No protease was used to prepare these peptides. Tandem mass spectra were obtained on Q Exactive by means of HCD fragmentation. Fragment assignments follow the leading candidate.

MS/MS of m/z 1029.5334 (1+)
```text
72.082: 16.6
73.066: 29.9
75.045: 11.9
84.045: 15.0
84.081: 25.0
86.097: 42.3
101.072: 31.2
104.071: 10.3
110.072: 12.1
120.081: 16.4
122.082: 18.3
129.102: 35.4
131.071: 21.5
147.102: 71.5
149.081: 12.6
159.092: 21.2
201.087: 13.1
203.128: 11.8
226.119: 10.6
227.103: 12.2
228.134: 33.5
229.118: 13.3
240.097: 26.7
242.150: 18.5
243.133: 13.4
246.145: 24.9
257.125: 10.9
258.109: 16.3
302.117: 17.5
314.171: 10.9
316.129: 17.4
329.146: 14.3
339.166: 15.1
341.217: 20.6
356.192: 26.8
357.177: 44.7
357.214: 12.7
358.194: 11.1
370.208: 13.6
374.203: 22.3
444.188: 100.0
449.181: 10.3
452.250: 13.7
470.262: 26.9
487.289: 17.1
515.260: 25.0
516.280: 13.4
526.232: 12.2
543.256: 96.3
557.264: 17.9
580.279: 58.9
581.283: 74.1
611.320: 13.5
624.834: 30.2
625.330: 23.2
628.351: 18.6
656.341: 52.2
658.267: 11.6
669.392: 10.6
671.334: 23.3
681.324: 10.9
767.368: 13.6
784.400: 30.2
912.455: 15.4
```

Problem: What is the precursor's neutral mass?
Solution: 1028.526 Da, the result of (m/z minus 1.00728) times 1.

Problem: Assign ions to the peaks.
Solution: 444.188 b3; 543.256 b4; 656.341 b5; 357.177 internal EQV; 86.097 L/I immonium; 228.134 y2-18; 101.072 Q immonium; 784.400 b6; 470.262 y4-17; 356.192 y3-18; 515.260 a4; 246.145 y2; 374.203 y3; 159.092 W immonium; 341.217 internal QVI; 316.129 b2; 487.289 y4; 72.082 V immonium; 912.455 b7; 339.166 internal EQV-18; 84.045 E-18 immonium; 370.208 internal IQQ; 767.368 b6-17; 526.232 b4-17

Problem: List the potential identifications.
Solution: WEQVIQQV - very strong, 99%

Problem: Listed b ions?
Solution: b2, b3, b4, b5, b6 and b7.